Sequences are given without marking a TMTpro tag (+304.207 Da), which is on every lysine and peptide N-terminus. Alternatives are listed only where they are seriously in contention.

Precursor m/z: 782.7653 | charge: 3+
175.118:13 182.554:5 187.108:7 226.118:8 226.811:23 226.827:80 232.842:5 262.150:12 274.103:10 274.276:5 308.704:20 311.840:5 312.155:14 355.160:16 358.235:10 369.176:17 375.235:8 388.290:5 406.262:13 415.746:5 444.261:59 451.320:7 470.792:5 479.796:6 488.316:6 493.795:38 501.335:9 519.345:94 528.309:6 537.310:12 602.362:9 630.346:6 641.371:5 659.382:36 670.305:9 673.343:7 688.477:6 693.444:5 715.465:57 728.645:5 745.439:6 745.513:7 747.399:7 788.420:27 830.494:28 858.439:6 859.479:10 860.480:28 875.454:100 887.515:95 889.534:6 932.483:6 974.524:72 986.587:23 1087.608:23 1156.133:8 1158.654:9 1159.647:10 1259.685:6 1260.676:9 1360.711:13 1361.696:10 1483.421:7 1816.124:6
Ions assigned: 875.454 [y8] | 887.515 [b6] | 519.345 [b2] | 974.524 [y9] | 715.465 [b4] | 659.382 [y6] | 830.494 [b5] | 788.420 [y7] | 1087.608 [y10] | 986.587 [b7] | 369.176 [int PVN[Deamidated]G] | 312.155 [int PVN[Deamidated]] | 175.118 [y1] | 406.262 [b1] | 1360.711 [y13] | 262.150 [y2] | 274.103 [int SDA] | 602.362 [y5] | 1158.654 [y11] | 501.335 [b2-H2O] | 375.235 [y3] | 187.108 [int VS] | 1259.685 [b10] | 858.439 [y8-NH3] | 488.316 [y4] | 641.371 [y6-H2O]
First choice: TLPVN[Deamidated]GVSDALVSEGNLLSR - 99%
PTMs: deamidation on N5; Elemental formula: C95[13C]7H173N25[15N]2O35; Error: -0.9 ppm; Bond coverage: 17 of 19; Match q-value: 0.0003

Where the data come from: Proteins were digested with trypsin. What were the spectra measured on? Orbitrap Fusion Lumos.